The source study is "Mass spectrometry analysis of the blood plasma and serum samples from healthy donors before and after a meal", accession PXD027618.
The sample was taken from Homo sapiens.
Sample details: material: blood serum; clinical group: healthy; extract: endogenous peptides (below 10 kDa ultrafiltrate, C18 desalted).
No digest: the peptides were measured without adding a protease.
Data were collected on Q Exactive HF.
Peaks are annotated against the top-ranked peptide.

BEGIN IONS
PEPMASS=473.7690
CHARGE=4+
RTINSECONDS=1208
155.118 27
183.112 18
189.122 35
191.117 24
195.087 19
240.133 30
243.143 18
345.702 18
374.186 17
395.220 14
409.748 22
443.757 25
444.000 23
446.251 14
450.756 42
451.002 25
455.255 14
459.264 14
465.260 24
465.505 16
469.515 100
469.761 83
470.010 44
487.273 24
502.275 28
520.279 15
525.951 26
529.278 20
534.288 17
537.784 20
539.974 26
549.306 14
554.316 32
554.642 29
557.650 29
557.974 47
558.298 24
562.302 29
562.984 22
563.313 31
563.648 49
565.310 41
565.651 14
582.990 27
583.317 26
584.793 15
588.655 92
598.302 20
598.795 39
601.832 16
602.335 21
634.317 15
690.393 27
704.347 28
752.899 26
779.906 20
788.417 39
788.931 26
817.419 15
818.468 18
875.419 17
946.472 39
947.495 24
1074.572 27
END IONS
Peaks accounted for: b2-NH3 183.112, y2 189.122, y6++ 345.702, internal KMN 374.186, y7++ 409.748, y8-H2O++ 465.260, precursor-NH3++++ 469.515, internal KKMN 502.275, b13+++ 525.951, b9-NH3++ 529.278, b9++ 537.784, y5 562.302, y15+++ 588.655, b10++ 601.832, b10++ M+1 602.335, y6 690.393, b13-NH3++ 779.906, b13++ 788.417, b9 1074.572
Best candidate: KAFSRQNIEKKMNKLG
Reliability: 90%
Also possible: nothing close
Theoretical neutral mass: 1891.0462 Da; Matched intensity: 34%; Bond coverage: 6 of 15; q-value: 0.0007; Protein's organism: Homo sapiens; Measured neutral mass: 1891.047 Da